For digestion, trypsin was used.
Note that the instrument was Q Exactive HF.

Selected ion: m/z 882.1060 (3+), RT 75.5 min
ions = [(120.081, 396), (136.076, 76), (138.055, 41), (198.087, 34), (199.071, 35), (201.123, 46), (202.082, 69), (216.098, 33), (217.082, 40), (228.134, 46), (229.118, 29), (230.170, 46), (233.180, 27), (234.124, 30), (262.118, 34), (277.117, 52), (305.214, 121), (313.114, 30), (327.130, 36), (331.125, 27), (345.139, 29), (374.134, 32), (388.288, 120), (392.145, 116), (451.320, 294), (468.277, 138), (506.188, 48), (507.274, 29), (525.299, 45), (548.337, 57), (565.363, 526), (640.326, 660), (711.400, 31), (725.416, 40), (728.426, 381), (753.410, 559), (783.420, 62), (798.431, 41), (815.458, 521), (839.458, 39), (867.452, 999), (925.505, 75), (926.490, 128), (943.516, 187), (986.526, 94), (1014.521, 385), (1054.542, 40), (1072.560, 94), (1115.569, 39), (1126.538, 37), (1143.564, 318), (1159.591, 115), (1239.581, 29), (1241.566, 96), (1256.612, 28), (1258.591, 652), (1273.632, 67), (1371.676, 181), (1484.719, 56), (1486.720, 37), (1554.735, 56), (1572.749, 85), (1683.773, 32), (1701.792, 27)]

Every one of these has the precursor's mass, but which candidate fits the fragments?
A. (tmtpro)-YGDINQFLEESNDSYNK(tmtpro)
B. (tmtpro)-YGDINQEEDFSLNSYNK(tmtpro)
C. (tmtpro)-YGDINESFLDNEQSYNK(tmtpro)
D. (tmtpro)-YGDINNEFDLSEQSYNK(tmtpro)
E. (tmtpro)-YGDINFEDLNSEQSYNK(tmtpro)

(tmtpro)-YGDINFEDLNSEQSYNK(tmtpro), labeled E. Matched ions (b and y): 9 for A, 9 for B, 13 for C, 14 for D and 19 for E.

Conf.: 99%
What each peak is:
451.320  y1 +K(tmtpro)
565.363  y2 +N
728.426  y3 +Y
815.458  y4 +S
943.516  y5 +Q
1072.560  y6 +E
1159.591  y7 +S
1273.632  y8 +N
468.277  b1 +(tmtpro)-Y
525.299  b2 +G
640.326  b3 +D
753.410  b4 +I
867.452  b5 +N
1014.521  b6 +F
1143.564  b7 +E
1258.591  b8 +D
1371.676  b9 +L
1572.749  b11 +NS
1701.792  b12 +E
548.337  y2-NH3
711.400  y3-NH3
798.431  y4-NH3
925.505  y5-H2O
926.490  y5-NH3
1054.542  y6-H2O
1256.612  y8-NH3
1484.719  y10-NH3
1126.538  b7-NH3
1241.566  b8-NH3
1554.735  b11-H2O
1683.773  b12-H2O
725.416  a4
839.458  a5
986.526  a6
1115.569  a7
198.087  QS-H2O internal
199.071  SE-H2O internal
201.123  DI-CO internal
202.082  NS internal
216.098  QS internal
217.082  SE internal
228.134  IN internal
229.118  DI internal
234.124  NF-CO internal
262.118  NF internal
277.117  FE internal
313.114  NSE-H2O internal
327.130  SEQ-H2O internal
331.125  NSE internal
345.139  SEQ internal
374.134  FED-H2O internal
392.145  FED internal
506.188  NFED internal
120.081  immonium F
136.076  immonium Y
305.214  whole tag